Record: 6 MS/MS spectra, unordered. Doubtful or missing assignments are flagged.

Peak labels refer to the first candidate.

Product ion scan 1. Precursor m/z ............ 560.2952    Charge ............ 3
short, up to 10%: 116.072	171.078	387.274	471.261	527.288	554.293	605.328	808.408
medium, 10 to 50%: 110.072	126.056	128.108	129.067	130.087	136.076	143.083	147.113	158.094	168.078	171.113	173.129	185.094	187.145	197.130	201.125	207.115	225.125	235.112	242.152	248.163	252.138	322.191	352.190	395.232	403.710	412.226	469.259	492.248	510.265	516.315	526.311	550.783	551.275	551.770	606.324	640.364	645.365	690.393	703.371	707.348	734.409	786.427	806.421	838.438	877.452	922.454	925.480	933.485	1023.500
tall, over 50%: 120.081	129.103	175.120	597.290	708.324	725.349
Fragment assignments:
147.11 → y1
248.16 → y2
395.23 → y3
510.27 → y4
597.29 → y5
725.35 → y6
838.44 → y7
925.48 → y8
171.08 → b1
527.29 → b4
640.36 → b5
129.10 → y1-H2O
130.09 → y1-NH3
116.07 → y2-NH3++
492.25 → y4-H2O
707.35 → y6-H2O
708.32 → y6-NH3
252.14 → b2-H2O
412.23 → b7-H2O++
469.26 → b8-NH3++
143.08 → a1
242.15 → a2
554.29 → precursor-H2O+++
173.13 → int. SL-CO
201.13 → int. SL
120.08 → Imm-F
Proposed peptide: [Acetyl]-QVKEINSLQSDFTK (confidence 85%); else another sequence or form (confidence 15%)
Precursor mass error: +3.8 ppm
Intensity explained: 52%
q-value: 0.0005
Source protein: Laminin subunit alpha-3 (LAMA3, Q16787)
Location: 2069-2082
Neutral mass: 1677.864 Da

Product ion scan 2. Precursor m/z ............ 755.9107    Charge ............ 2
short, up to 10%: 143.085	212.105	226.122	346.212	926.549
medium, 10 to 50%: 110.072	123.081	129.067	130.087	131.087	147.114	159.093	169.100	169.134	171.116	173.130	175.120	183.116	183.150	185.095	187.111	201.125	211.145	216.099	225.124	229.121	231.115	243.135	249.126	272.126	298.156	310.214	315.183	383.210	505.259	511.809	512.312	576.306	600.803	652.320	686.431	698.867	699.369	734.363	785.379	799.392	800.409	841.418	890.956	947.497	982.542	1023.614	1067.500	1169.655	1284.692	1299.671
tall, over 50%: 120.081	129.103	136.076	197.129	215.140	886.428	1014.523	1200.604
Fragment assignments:
175.12 → y1
505.26 → y4
652.32 → y5
799.39 → y6
886.43 → y7
1014.52 → y8
1200.60 → y9
600.80 → y9++
1299.67 → y10
698.87 → y11++
211.15 → b2
310.21 → b3
183.15 → a2
383.21 → int. PVW
120.08 → Imm-F
159.09 → Imm-W
699.37 → y11++ iso1
Proposed peptide: IPVWKSFFGC[Carbamidomethyl]LR as its M+1 isotope (confidence 99%)
Intensity explained: 42%
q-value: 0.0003
Source protein: Laminin subunit alpha-3 (LAMA3, Q16787)
Location: 3293-3304
Neutral mass: 1509.807 Da (M+1 peak)

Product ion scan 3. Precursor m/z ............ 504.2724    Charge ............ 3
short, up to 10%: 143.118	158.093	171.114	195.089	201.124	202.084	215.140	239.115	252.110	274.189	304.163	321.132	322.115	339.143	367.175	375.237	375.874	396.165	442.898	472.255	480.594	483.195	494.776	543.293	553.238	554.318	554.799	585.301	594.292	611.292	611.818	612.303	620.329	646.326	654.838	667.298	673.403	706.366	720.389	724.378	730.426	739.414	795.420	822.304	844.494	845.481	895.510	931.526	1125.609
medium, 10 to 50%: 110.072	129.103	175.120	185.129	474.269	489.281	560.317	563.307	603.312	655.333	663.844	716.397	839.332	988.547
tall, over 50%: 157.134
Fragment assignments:
175.12 → y1
304.16 → y2
474.27 → y4
603.31 → y5
716.40 → y6
844.49 → y7
931.53 → y8
988.55 → y9
494.78 → y9++
1125.61 → y10
563.31 → y10++
620.33 → y11++
663.84 → y12++
442.90 → y12+++
720.39 → y13++
480.59 → y13+++
185.13 → b2
795.42 → b8
158.09 → y1-NH3
585.30 → y5-H2O
554.80 → y10-NH3++
611.82 → y11-NH3++
654.84 → y12-H2O++
655.33 → y12-NH3++
157.13 → a2
143.12 → int. GL-CO
171.11 → int. GL
195.09 → int. HG
201.12 → int. IS
202.08 → int. SN
252.11 → int. NH
321.13 → int. SNH-H2O
339.14 → int. SNH
396.17 → int. SNHG
110.07 → Imm-H
Proposed peptide: AISNHGSKIEGLER (confidence 99%)
Precursor mass error: +3.6 ppm
Intensity explained: 70%
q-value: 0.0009
Source protein: Laminin subunit alpha-3 (LAMA3, Q16787)
Location: 1880-1893
Neutral mass: 1509.795 Da

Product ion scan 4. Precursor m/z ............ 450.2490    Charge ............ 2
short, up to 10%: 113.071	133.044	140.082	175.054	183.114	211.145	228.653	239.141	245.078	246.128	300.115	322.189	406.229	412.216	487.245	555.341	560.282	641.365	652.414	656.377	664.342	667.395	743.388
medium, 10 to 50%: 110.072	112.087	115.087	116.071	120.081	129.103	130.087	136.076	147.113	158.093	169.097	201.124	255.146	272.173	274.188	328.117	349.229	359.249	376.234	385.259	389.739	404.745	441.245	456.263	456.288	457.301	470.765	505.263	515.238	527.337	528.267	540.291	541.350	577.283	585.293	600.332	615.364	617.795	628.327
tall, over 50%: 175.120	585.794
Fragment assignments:
175.12 → y1
272.17 → y2
385.26 → y3
541.35 → y5
349.23 → y6++
515.24 → b4
628.33 → b5
158.09 → y1-NH3
255.15 → y2-NH3
175.05 → a1
487.25 → a4
600.33 → a5
441.25 → precursor-H2O++
112.09 → Imm-R-NH3
133.04 → Imm-C(cam)
Proposed peptide: [Acetyl]-C[Carbamidomethyl]RGVLPR (confidence 90%)
Precursor mass error: +3.0 ppm
Intensity explained: 34%
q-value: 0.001
Source protein: Laminin subunit beta-3 (LAMB3, Q13751)
Location: 818-824
Neutral mass: 898.483 Da

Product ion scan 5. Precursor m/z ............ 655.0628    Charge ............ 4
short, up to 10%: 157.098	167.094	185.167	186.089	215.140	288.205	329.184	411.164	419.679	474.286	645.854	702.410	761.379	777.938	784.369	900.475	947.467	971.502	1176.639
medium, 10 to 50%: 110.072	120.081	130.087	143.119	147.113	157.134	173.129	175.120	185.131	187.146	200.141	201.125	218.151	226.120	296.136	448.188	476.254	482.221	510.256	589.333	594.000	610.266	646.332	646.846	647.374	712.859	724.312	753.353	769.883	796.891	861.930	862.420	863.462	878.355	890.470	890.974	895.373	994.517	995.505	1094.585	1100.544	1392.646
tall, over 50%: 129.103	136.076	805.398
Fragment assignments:
147.11 → y1
218.15 → y2
510.26 → y4
753.35 → y6
712.86 → y12++
769.88 → y13++
805.40 → y14++
861.93 → y15++
890.47 → y16++
947.47 → y17++
296.14 → b2
610.27 → b5
724.31 → b6
419.68 → b7++
895.37 → b8
448.19 → b8++
129.10 → y1-H2O
130.09 → y1-NH3
200.14 → y2-H2O
201.13 → y2-NH3
329.18 → y3-H2O
761.38 → y13-NH3++
796.89 → y14-NH3++
995.51 → y18-H2O++
411.16 → b7-NH3++
878.36 → b8-NH3
157.13 → int. LA-CO
185.13 → int. LA
186.09 → int. QG
110.07 → Imm-H
136.08 → Imm-Y
890.97 → y16++ iso1
Proposed peptide: TH[Carbamidomethyl]QGENNGLANSIRDSLNEYEAK (confidence 50%); else [Carbamidomethyl]-THQGENNGLANSIRDSLNEYEAK (confidence 20%); else another sequence or form (confidence 30%)
Neutral mass: 2616.222 Da

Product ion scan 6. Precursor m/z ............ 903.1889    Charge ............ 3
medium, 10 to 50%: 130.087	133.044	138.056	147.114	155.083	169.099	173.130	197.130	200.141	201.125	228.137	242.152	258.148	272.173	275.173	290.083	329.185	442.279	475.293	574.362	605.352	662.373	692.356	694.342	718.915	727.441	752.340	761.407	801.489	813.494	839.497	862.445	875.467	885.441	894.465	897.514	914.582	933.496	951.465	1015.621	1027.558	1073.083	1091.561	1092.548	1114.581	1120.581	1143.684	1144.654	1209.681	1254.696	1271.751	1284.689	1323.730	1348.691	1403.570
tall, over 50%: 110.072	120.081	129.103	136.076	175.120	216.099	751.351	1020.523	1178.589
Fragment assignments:
147.11 → y1
275.17 → y2
475.29 → y4
574.36 → y5
801.49 → y7
914.58 → y8
1015.62 → y9
1143.68 → y10
1271.75 → y11
813.49 → b7
1209.68 → b11
605.35 → b11++
1323.73 → b12
662.37 → b12++
718.92 → b13++
129.10 → y1-H2O
130.09 → y1-NH3
258.15 → y2-NH3
897.51 → precursor-NH3+++
329.19 → int. TLN
Proposed peptide: KLKQEVSPALN[Deamidated]NLQQTLNIVTVQK (confidence 60%); else KLKQ[Deamidated]EVSPALNNLQQTLNIVTVQK (confidence 25%)
Source protein: Laminin subunit alpha-3 (LAMA3, Q16787)
Location: 2236-2259
Neutral mass: 2706.545 Da

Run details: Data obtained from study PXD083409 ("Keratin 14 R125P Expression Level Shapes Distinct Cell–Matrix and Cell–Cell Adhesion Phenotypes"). Biological source: Homo sapiens. Proteolysis was carried out with trypsin. Source instrument: Q Exactive HF.